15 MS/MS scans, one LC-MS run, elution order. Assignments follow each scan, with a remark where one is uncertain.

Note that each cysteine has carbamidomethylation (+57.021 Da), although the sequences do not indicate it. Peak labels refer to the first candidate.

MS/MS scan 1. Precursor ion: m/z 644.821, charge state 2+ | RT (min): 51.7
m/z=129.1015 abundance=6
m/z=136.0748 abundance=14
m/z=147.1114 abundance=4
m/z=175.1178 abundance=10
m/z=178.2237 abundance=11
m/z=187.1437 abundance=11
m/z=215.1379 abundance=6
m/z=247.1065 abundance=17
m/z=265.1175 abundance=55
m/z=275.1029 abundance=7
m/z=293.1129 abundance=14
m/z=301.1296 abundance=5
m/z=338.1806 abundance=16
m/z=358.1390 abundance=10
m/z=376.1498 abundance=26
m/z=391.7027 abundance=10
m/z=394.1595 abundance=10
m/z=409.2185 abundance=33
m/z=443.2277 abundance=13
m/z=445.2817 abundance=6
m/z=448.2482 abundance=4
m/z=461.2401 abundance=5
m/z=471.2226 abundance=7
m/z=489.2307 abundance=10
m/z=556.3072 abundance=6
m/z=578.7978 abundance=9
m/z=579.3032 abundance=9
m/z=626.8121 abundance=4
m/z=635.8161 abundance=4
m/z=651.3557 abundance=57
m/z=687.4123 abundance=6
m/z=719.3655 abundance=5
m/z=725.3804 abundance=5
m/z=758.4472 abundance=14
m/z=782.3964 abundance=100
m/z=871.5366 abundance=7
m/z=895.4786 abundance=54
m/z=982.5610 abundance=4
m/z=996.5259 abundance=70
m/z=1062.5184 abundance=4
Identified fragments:
- 175.1178: y1
- 338.1806: y2
- 409.2185: y3
- 651.3557: y4
- 782.3964: y5
- 391.7027: y5(2+)
- 895.4786: y6
- 448.2482: y6(2+)
- 996.5259: y7
- 293.1129: b2
- 394.1595: b3
- 275.1029: b2-H2O
- 376.1498: b3-H2O
- 489.2307: b4-H2O
- 265.1175: a2
- 635.8161: precursor-H2O(2+)
- 187.1437: internal-TL-CO
- 215.1379: internal-TL
- 136.0748: Y immonium
Possible peptides:
  EYTLMK[+114.0429]AYR (firm, 99%)
Modifications: a diglycine remnant of ubiquitin on K6; Elemental formula: C57H89N15O17S; Theoretical neutral mass: 1287.6282 Da; Backbone bonds with an ion: 7 of 8; Protein match: Claudin domain-containing protein 1 (CLDND1, Q9NY35); Order not shown by the fragments: E1-Y2

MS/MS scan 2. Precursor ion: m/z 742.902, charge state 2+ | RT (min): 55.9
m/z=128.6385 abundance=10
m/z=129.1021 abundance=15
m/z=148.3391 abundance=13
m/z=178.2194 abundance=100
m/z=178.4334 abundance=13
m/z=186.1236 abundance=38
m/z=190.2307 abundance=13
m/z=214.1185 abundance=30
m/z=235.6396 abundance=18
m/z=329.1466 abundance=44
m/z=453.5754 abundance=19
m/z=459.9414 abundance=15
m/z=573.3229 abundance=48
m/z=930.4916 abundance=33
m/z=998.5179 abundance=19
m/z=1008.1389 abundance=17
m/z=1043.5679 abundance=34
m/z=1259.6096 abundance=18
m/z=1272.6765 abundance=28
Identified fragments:
- 573.3229: y5
- 930.4916: y7
- 1043.5679: y8
- 214.1185: b2
- 329.1466: b3
- 129.1021: y1-H2O
- 186.1236: a2
Possible peptides:
  NVDILK[+114.0429]DPETVK (good, 90%)
Modifications: a diglycine remnant of ubiquitin on K6; Elemental formula: C64H109N17O23; Theoretical neutral mass: 1483.7882 Da; Backbone bonds with an ion: 5 of 11; Protein match: Exportin-1 (XPO1, O14980); Order not shown by the fragments: N1-V2, K6-D7, P8-K12

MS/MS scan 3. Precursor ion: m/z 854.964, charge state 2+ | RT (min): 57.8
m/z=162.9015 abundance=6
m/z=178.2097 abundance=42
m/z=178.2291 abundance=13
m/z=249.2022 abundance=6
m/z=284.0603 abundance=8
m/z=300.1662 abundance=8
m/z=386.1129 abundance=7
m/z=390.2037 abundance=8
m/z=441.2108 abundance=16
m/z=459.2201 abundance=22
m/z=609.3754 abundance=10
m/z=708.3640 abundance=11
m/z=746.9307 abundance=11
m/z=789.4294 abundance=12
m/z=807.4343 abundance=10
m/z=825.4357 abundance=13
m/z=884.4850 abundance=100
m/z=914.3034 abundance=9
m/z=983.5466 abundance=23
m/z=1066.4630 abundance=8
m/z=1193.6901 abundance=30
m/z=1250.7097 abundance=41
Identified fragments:
- 390.2037: y3
- 884.4850: y8
- 983.5466: y9
- 1193.6901: y11
- 1250.7097: y12
- 746.9307: y13(2+)
- 459.2201: b3
- 825.4357: b7
- 441.2108: b3-H2O
- 708.3640: b6-H2O
- 807.4343: b7-H2O
- 300.1662: internal-K[+114.0429]G
Possible peptides:
  ESK[+114.0429]GPIVPLNVADQK (good, 90%)
Modifications: a diglycine remnant of ubiquitin on K3; Elemental formula: C74H125N21O25; Theoretical neutral mass: 1707.9155 Da; Backbone bonds with an ion: 6 of 14; Protein match: Solute carrier family 12 member 2 (SLC12A2, P55011); Order not shown by the fragments: E1-S2, P5-I6, P8-A12, D13-K15

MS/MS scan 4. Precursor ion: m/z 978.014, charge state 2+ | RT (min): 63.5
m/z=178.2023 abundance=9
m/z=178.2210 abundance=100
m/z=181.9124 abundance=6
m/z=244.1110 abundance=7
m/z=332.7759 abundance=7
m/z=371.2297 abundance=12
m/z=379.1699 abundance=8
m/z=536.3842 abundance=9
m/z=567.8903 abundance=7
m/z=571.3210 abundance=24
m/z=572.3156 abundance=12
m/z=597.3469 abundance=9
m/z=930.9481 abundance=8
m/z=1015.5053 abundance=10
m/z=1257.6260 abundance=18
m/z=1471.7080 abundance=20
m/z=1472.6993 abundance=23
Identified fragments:
- 571.3210: y5
- 1015.5053: y8
- 1257.6260: y10
- 1471.7080: y12
- 371.2297: b4
- 1472.6993: y12 M+1
Possible peptides:
  IGSLIDVNQSK[+114.0429]DPEGLR (good, 90%)
Modifications: a diglycine remnant of ubiquitin on K11; Elemental formula: C82H139N25O30; Theoretical neutral mass: 1954.0120 Da; Backbone bonds with an ion: 5 of 16; Order not shown by the fragments: I1-L4, D6-V7, N8-Q9, S10-D12, P13-R17

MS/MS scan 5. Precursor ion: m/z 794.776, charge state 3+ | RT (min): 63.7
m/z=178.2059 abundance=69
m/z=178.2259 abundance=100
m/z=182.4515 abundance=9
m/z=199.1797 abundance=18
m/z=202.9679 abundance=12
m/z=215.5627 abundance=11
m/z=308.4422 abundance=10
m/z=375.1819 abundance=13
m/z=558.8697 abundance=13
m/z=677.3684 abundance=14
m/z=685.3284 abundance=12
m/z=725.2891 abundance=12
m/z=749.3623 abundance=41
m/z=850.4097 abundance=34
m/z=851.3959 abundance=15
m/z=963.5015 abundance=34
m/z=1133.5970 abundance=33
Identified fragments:
- 749.3623: y6
- 375.1819: y6(2+)
- 850.4097: y7
- 963.5015: y8
- 1133.5970: y10
- 199.1797: a2
Possible peptides:
  LLK[+114.0429]AGAKPDQIGIITPYEGQR (speculative, 30%)
  LLKAGAK[+114.0429]PDQIGIITPYEGQR (speculative, 30%)

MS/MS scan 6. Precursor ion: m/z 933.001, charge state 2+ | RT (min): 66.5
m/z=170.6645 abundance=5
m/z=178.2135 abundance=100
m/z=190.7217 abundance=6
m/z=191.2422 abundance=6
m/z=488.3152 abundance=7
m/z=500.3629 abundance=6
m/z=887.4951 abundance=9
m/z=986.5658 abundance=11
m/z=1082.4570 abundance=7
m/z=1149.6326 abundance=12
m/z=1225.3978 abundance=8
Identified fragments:
- 887.4951: y8
- 986.5658: y9
- 1149.6326: y10
Possible peptides:
  ITQMK[+114.0429]YVTDVGVLQR (tentative, 60%)

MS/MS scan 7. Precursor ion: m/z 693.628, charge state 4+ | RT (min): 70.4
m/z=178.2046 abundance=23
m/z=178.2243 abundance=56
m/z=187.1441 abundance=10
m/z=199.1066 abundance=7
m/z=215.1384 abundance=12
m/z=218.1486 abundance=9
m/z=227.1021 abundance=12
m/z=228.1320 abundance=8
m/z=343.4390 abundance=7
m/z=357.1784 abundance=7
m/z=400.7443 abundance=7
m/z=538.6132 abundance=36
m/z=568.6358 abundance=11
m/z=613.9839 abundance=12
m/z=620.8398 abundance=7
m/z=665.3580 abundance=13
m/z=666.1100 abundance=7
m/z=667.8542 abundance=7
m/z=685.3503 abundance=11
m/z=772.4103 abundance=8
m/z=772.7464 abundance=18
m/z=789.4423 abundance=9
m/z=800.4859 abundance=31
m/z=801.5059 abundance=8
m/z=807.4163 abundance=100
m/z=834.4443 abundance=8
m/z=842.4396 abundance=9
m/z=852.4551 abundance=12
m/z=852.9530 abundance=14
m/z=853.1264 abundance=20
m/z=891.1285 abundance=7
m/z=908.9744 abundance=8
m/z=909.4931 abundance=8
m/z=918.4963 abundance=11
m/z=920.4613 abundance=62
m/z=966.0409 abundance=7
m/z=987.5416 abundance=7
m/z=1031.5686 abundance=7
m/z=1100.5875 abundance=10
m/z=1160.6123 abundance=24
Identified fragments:
- 218.1486: y2
- 800.4859: y8
- 400.7443: y8(2+)
- 852.4551: y15(2+)
- 568.6358: y15(3+)
- 908.9744: y16(2+)
- 1100.5875: y20(2+)
- 772.4103: y21(3+)
- 853.1264: y22(3+)
- 665.3580: y23(4+)
- 215.1384: b2
- 842.4396: b7
- 667.8542: b11(2+)
- 187.1441: a2
- 357.1784: internal-PTAS
- 772.7464: y21(3+) M+1
- 852.9530: y15(2+) M+1
Possible peptides:
  LTK[+114.0429]DGNVLLHEMQIQHPTASLIAK (good, 90%)
Modifications: a diglycine remnant of ubiquitin on K3; Elemental formula: C121H203N35O37S; Theoretical neutral mass: 2770.4800 Da; Backbone bonds with an ion: 10 of 23; Protein match: T-complex protein 1 subunit zeta (CCT6A, P40227); Order not shown by the fragments: G5-V7, H10-E11, M12-H16, P17-I22, A23-K24

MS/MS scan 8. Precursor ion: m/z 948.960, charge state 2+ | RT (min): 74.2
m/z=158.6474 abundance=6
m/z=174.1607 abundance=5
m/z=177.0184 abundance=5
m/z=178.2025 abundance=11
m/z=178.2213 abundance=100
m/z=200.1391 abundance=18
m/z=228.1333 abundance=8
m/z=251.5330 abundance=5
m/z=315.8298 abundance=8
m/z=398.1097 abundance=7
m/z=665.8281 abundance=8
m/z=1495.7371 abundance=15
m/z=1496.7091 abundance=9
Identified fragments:
- 1495.7371: y11
- 228.1333: b2
- 200.1391: a2
Possible peptides:
  NLSSPFIFHEK[+114.0429]TSEF (tentative, 60%)

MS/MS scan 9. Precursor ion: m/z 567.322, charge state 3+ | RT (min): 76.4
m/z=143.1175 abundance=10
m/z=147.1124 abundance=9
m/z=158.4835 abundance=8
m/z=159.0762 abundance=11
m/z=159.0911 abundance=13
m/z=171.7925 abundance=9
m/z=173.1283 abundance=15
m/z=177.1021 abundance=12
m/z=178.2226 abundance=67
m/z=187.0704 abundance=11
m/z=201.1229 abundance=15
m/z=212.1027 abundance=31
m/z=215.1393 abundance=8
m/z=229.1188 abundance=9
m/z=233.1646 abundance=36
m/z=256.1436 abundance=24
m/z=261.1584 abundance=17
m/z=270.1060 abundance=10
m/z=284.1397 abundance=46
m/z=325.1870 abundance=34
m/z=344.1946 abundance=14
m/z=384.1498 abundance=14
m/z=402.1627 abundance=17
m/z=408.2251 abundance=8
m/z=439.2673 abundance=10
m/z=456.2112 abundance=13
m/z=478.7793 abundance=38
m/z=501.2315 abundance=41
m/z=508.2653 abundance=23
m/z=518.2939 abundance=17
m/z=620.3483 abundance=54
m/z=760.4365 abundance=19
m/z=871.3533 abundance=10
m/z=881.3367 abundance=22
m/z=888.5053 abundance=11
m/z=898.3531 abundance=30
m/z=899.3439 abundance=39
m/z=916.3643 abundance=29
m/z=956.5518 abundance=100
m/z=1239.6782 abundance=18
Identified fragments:
- 147.1124: y1
- 518.2939: y5
- 760.4365: y6
- 956.5518: y8
- 478.7793: y8(2+)
- 261.1584: b2
- 1239.6782: b10
- 620.3483: b10(2+)
- 344.1946: b3-H2O
- 233.1646: a2
- 439.2673: internal-PVK[+114.0429]
- 159.0911: W immonium
Possible peptides:
  LFTVPWPVK[+114.0429]GSNIK (good, 90%)
Modifications: a diglycine remnant of ubiquitin on K9; Elemental formula: C81H126N20O20; Theoretical neutral mass: 1698.9457 Da; Backbone bonds with an ion: 6 of 13; Protein match: Alpha-ketoglutarate-dependent dioxygenase FTO (FTO, Q9C0B1); Order not shown by the fragments: L1-F2, T3-W6, P7-V8, S11-I13

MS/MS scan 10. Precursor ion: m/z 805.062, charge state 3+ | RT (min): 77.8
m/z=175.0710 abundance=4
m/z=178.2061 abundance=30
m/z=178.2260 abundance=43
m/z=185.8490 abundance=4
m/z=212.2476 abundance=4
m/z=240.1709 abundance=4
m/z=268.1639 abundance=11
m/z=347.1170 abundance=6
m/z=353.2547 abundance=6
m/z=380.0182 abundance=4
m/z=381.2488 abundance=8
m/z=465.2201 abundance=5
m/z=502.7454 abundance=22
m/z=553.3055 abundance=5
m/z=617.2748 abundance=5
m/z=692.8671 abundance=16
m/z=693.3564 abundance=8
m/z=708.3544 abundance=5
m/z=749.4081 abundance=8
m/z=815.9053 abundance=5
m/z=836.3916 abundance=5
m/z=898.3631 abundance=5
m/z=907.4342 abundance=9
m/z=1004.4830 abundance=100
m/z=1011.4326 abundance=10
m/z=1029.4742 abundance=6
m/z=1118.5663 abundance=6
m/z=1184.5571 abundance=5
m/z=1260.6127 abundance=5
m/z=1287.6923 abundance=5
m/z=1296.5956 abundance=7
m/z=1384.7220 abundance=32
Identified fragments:
- 836.3916: y6
- 907.4342: y7
- 1004.4830: y8
- 502.7454: y8(2+)
- 1384.7220: y12
- 692.8671: y12(2+)
- 749.4081: y13(2+)
- 175.0710: b2
- 347.1170: b4
- 1296.5956: b13
- 898.3631: b9-H2O
- 1011.4326: b10-H2O
- 268.1639: internal-LPG
- 381.2488: internal-LPGL
Possible peptides:
  SSGDYSATFLPGLIPAEK[+114.0429]CTGK (good, 90%)
Modifications: a diglycine remnant of ubiquitin on K18; Elemental formula: C105H165N27O36S; Theoretical neutral mass: 2412.1631 Da; Backbone bonds with an ion: 8 of 21; Protein match: Deubiquitinating protein VCPIP1 (VCPIP1, Q96JH7); Order not shown by the fragments: G3-D4, Y5-F9, P11-L13, E17-K22

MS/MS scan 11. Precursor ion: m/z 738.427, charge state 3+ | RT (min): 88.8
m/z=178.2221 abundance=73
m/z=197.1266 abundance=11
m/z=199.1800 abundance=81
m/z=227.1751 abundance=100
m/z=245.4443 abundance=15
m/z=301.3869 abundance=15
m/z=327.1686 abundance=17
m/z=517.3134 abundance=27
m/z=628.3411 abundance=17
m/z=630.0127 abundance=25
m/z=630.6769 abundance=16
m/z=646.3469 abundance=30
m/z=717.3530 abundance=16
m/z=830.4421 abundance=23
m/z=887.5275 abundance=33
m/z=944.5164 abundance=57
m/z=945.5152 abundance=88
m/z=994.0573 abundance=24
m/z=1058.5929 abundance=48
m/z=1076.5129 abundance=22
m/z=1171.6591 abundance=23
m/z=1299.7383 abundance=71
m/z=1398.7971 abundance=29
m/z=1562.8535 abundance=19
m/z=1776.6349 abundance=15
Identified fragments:
- 517.3134: y5
- 646.3469: y6
- 945.5152: y8
- 1058.5929: y9
- 1171.6591: y10
- 1299.7383: y12
- 1398.7971: y13
- 944.5164: y17(2+)
- 630.0127: y17(3+)
- 994.0573: y18(2+)
- 227.1751: b2
- 628.3411: y6-H2O
- 199.1800: a2
- 197.1266: internal-VP
- 327.1686: internal-PTQ
Possible peptides:
  LLVPTQYVGAIIGK[+114.0429]EGATIR (good, 90%)
Modifications: a diglycine remnant of ubiquitin on K14; Elemental formula: C100H169N27O29; Theoretical neutral mass: 2212.2580 Da; Backbone bonds with an ion: 9 of 19; Protein match: Insulin-like growth factor 2 mRNA-binding protein 1 (IGF2BP1, Q9NZI8); Order not shown by the fragments: P4-Y7, G9-A10, G13-K14, G16-R20

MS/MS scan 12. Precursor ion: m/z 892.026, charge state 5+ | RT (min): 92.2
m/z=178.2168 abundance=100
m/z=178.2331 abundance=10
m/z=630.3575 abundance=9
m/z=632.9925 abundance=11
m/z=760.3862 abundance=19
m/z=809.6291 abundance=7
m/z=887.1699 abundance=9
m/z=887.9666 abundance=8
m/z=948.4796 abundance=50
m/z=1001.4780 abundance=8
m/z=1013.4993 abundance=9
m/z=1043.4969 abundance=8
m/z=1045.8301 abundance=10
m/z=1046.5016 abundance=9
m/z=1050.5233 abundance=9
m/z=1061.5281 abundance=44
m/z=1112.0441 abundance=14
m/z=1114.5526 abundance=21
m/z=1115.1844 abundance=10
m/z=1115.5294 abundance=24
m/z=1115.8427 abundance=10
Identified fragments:
- 948.4796: y16(2+)
- 1061.5281: y18(2+)
- 1112.0441: y19(2+)
- 760.3862: b5
- 1114.5526: b8
Possible peptides:
  K[+114.0429]CMLLPWAPTDMLDLSSCTPEPPAEHYQAILEENKEK (tentative, 60%)

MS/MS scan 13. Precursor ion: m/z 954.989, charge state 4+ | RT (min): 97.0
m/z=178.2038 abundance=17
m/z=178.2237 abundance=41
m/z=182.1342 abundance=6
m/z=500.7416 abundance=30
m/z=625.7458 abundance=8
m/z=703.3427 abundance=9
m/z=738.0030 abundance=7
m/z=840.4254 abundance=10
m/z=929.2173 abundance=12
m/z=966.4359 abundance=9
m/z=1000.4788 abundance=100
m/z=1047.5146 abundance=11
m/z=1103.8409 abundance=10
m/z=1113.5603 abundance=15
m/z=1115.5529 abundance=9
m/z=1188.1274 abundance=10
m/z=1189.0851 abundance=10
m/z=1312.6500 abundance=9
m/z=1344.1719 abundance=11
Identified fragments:
- 703.3427: y6
- 1000.4788: y9
- 500.7416: y9(2+)
- 1113.5603: y10
- 1344.1719: b24-NH3(2+)
Possible peptides:
  ELSPDIAHLASLK[+114.0429]TLDLSNNQLSEIPAELADCPK (tentative, 60%)

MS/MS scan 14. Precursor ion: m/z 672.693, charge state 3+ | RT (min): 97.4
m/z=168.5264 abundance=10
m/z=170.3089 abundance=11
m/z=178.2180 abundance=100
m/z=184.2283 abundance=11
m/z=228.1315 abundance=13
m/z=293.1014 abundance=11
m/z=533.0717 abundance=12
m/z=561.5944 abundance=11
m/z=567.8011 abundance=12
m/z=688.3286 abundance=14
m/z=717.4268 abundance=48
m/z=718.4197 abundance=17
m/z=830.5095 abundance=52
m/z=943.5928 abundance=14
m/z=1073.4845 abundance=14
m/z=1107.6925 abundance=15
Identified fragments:
- 717.4268: y5
- 830.5095: y6
- 943.5928: y7
- 228.1315: b2
- 1073.4845: b9
Possible peptides:
  LNEFMAGFYIITNK[+114.0429]LK (good, 85%)
  LNEFMAGFYIITNKLK[+114.0429] (speculative, 5%)
Modifications: a diglycine remnant of ubiquitin on K14; Elemental formula: C94H146N22O25S; Theoretical neutral mass: 2015.0550 Da; Backbone bonds with an ion: 4 of 15; Protein match: Structural maintenance of chromosomes protein 4 (SMC4, Q9NTJ3); Order not shown by the fragments: L1-N2, E3-Y9, T12-K16

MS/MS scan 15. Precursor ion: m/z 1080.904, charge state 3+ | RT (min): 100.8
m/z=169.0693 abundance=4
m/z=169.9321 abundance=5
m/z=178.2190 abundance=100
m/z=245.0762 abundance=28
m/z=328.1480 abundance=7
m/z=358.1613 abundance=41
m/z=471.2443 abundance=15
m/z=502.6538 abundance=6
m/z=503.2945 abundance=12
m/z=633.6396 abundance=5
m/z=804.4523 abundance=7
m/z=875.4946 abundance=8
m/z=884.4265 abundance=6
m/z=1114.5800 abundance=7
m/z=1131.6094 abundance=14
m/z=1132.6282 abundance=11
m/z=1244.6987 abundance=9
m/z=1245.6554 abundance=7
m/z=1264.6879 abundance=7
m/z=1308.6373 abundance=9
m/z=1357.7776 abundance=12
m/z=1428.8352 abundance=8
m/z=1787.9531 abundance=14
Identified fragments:
- 503.2945: y3
- 804.4523: y6
- 875.4946: y7
- 1131.6094: y9
- 1244.6987: y10
- 1357.7776: y11
- 1428.8352: y12
- 1787.9531: y16
- 1264.6879: y23(2+)
- 245.0762: b2
- 358.1613: b3
- 471.2443: b4
- 884.4265: b8
- 1114.5800: y9-NH3
Possible peptides:
  DELILEGNDIELVSNSAALIQQATTVK[+114.0429]NK (good, 90%)
Modifications: a diglycine remnant of ubiquitin on K27; Elemental formula: C138H234N38O51; Theoretical neutral mass: 3239.6885 Da; Backbone bonds with an ion: 13 of 28; Protein match: Large ribosomal subunit protein uL6 (RPL9, P32969); Order not shown by the fragments: D1-E2, L5-E6, G7-N8, D9-V13, S14-A17, T24-V26, K27-K29

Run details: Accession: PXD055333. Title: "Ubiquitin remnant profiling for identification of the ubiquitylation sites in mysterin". The sample was prepared from Homo sapiens. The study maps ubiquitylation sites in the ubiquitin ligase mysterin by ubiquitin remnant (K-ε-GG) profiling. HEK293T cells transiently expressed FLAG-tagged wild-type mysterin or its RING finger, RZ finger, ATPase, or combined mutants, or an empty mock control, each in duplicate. Sample conditions: strain: HEK293T; material: cells; genotype: mysterin RING finger and ATPase mutant (H4014N/K2426A/K2775A) overexpression; extract: K-ε-GG ubiquitin remnant peptide enrichment. For digestion, trypsin was used. Measured on Orbitrap Fusion Lumos (HCD).